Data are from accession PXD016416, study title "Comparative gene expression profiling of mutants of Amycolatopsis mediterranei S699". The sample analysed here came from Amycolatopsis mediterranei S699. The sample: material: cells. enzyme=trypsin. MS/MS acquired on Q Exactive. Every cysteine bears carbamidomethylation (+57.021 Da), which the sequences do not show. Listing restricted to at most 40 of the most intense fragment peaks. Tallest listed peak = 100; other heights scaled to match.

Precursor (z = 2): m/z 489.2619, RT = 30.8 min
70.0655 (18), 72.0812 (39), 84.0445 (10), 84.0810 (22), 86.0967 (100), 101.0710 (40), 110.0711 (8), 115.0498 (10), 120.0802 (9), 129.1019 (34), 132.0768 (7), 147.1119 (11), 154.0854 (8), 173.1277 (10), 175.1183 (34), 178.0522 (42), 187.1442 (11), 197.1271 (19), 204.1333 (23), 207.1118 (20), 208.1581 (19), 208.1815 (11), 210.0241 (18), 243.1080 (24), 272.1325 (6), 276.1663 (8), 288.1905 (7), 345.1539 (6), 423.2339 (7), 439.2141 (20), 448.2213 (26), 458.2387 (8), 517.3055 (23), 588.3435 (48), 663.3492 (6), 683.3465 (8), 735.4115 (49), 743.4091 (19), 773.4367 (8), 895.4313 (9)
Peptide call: GGQFAQITR
ID confidence: 99%
Modifications: none
Calculated mass: 976.5090 Da
Error: +0.2 ppm
Matched intensity: 45%
Identified fragments:
70.0655 18 ?
72.0812 39 ?
84.0445 10 imm. Q-NH3
84.0810 22 ?
86.0967 100 imm. L/I
101.0710 40 imm. Q
110.0711 8 ?
115.0498 10 b2
120.0802 9 imm. F
129.1019 34 ?
132.0768 7 ?
147.1119 11 ?
154.0854 8 ?
173.1277 10 ?
175.1183 34 y1
178.0522 42 ?
187.1442 11 ?
197.1271 19 ?
204.1333 23 ?
207.1118 20 ?
208.1581 19 ?
208.1815 11 ?
210.0241 18 ?
243.1080 24 b3
272.1325 6 ?
276.1663 8 y2
288.1905 7 ?
345.1539 6 ?
423.2339 7 y7-H2O++
439.2141 20 ?
448.2213 26 ?
458.2387 8 ?
517.3055 23 y4
588.3435 48 y5
663.3492 6 ?
683.3465 8 ?
735.4115 49 y6
743.4091 19 ?
773.4367 8 ?
895.4313 9 ?